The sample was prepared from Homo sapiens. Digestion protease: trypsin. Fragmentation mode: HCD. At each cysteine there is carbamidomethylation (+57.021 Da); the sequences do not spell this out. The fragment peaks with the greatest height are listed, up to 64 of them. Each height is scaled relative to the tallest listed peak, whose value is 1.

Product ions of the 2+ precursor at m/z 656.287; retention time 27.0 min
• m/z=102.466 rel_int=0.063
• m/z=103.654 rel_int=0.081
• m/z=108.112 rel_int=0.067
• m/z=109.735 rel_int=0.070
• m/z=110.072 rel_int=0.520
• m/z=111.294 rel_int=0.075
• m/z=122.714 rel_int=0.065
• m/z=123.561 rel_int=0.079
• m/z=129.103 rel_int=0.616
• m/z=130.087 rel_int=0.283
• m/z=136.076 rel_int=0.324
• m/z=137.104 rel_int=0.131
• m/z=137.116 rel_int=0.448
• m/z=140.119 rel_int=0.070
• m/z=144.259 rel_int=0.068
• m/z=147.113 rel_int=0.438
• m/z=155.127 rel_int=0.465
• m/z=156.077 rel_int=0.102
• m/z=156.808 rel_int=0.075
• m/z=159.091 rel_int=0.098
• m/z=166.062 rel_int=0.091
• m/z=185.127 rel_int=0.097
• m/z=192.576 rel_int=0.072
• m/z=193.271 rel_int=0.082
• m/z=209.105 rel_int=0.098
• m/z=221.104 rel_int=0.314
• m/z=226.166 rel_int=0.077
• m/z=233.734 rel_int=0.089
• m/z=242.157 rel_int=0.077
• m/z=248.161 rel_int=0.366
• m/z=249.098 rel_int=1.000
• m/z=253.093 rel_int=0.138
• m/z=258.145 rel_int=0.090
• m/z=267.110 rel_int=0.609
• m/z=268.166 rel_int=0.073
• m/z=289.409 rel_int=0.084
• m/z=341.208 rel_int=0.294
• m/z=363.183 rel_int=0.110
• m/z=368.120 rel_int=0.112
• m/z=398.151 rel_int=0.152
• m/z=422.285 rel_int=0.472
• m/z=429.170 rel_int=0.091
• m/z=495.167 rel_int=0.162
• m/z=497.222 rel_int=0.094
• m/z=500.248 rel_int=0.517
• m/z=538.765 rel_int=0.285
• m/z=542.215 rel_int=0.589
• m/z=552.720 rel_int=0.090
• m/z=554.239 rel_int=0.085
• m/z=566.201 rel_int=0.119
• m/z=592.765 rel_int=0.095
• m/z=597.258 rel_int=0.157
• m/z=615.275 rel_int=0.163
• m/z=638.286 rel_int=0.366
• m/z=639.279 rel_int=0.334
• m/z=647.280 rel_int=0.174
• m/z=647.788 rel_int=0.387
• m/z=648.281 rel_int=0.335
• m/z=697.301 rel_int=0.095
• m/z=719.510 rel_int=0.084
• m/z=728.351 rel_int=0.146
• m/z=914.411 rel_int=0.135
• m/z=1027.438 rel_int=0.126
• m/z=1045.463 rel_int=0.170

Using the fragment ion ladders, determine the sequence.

Precursor neutral mass is 1310.559 Da (m/z 656.287, charge state 2+).

Starting from water plus a proton (19.018), the y series reads from the C-terminus:
y1 147.113: +128.095 = K
y2 248.161: +101.048 = T
y3 363.183: +115.022 = D
y4 500.248: +137.065 = H
y5 615.275: +115.027 = a mass that would fit D
y6 728.351: +113.076 = L/I
y? 1045.463: +317.112 = tentatively M + W, order unknown
Gap between the last y ion and the whole peptide (MH+): 266.10 = tentatively E + H, order unknown

Series: b; read from: N-terminus; start: a proton (1.007):
b2 267.110: +266.103 = tentatively E + H, order unknown
b3 398.151: +131.041 = M
b? 697.301: +299.150 = tentatively L/I + W, order unknown

Joining the ladders at b 398.151 and y 728.351: 186.07 = tentatively W, or A + D, or E + G, order unknown

Combined: [266.103]M[186.07]L[115.027]HDTK. These steps give only the mass of each gap. Mass does not tell L from I, so L stands for either.

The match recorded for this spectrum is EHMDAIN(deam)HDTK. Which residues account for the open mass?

EH weighs 266.102, for the gap of 266.103.
DA weighs 186.064, for the gap of 186.07.
N(deam) weighs 115.027, for the gap of 115.027.
Its calculated mass is 1310.556 Da, and the precursor gives 1310.559.

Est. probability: 0.99
Identified fragments:
110.07 immonium H
129.10 y1-H2O
130.09 y1-NH3
147.11 y1
185.13 int(AI)
248.16 y2
249.10 b2-H2O
253.09 int(N(deam)H)
267.11 b2
363.18 y3
368.12 int(N(deam)HD)
398.15 b3
495.17 b4-H2O
500.25 y4
566.20 b5-H2O
597.26 y5-H2O
615.28 y5
647.28 parent-H2O^2
697.30 b6
728.35 y6
1045.46 y9